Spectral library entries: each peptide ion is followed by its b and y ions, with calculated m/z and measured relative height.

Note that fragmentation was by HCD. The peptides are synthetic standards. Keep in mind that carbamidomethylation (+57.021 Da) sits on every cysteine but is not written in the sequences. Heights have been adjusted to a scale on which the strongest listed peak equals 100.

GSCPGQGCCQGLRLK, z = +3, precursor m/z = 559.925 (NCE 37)
1276.625=19 y11
1219.603=7 y10
1091.545=48 y9
1034.523=10 y8
874.493=24 y7
767.358=3 y13++
714.462=18 y6
687.342=100 y12++
638.816=33 y11++
610.305=3 y10++
586.404=42 y5
546.276=15 y9++
529.382=7 y4
437.750=3 y7++
416.298=13 y3
305.091=3 b3
260.197=9 y2
147.113=15 y1
145.061=6 b2

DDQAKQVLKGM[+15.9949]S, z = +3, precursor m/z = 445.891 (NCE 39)
785.379=8 b7
778.413=4 y7
686.310=40 b6
650.354=27 y6
558.252=11 b5
551.286=87 y5
542.293=6 b10++
453.758=8 y8++
438.202=100 y4
430.157=59 b4
359.120=79 b3
310.107=23 y3
253.085=21 y2
231.061=91 b2
106.050=74 y1

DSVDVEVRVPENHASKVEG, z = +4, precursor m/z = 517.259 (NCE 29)
882.947=8 y16++
825.434=5 y15++
775.900=11 y14++
711.378=8 y13++
661.844=4 y12++
621.990=46 y17+++
590.314=11 y6
588.967=100 y16+++
550.625=24 y15+++
519.277=5 y5
474.588=8 y13+++
421.212=9 y8++
364.190=5 y7++
205.082=3 y2
203.066=20 b2

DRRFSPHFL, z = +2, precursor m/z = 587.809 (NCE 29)
1043.517=7 b8
896.449=2 b7
747.382=3 y6
662.337=2 b5
575.305=3 b4
530.296=100 y8++
522.262=28 b8++
513.282=9 y4
448.728=26 b7++
428.236=5 b3
416.229=5 y3
279.170=8 y2
272.135=2 b2
132.102=24 y1

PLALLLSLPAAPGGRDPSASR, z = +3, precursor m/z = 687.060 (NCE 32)
981.560=10 y20++
925.018=55 y19++
889.500=32 y18++
832.958=75 y17++
776.416=100 y16++
719.873=88 y15++
676.357=21 y14++
621.433=5 b6
619.815=67 y13++
517.273=79 y5
508.349=26 b5
500.252=6 y10++
395.265=40 b4
282.181=65 b3
211.144=42 b2
175.119=10 y1

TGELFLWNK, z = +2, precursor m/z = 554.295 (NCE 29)
1006.536=16 y8
949.514=20 y7
820.472=42 y6
707.388=100 y5
560.319=39 y4
548.271=22 b5
447.235=38 y3
401.203=18 b4
288.119=68 b3
261.156=43 y2
159.076=62 b2
147.113=69 y1

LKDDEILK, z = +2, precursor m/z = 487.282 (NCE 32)
860.472=25 y7
827.451=4 b7
732.377=100 y6
714.367=16 b6
617.350=11 y5
601.283=10 b5
502.324=8 y4
472.240=3 b4
430.740=49 y7++
373.281=6 y3
357.213=3 b3
301.145=1 b5++
260.197=21 y2
242.186=12 b2
147.113=23 y1

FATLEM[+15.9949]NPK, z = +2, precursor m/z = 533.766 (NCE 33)
919.455=23 y8
848.418=87 y7
823.365=1 b7
747.371=54 y6
634.286=100 y5
562.287=16 b5
505.244=31 y4
460.231=1 y8++
433.245=1 b4
424.713=10 y7++
374.189=17 y6++
358.208=15 y3
320.160=26 b3
317.647=1 y5++
244.166=24 y2
219.113=86 b2
147.113=6 y1

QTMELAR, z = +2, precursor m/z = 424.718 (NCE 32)
720.371=26 y6
619.323=100 y5
488.283=83 y4
359.240=67 y3
310.165=3 y5++
246.156=37 y2
230.114=4 b2
175.119=48 y1

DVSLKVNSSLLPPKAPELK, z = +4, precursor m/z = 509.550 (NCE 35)
992.614=3 y9
879.530=50 y8
810.988=8 y15++
782.477=22 y7
746.940=15 y14++
697.406=8 y13++
685.424=4 y6
642.382=6 b6
640.385=5 y12++
630.363=5 b18+++
627.359=2 b12++
607.700=45 y17+++
596.869=5 y11++
557.329=9 y5
543.314=3 b5
540.994=18 y15+++
496.811=5 y9++
486.292=13 y4
440.269=100 y8++
391.742=11 y7++
343.216=1 y6++
302.135=3 b3
279.168=3 y5++
260.197=41 y2
215.103=30 b2
147.113=51 y1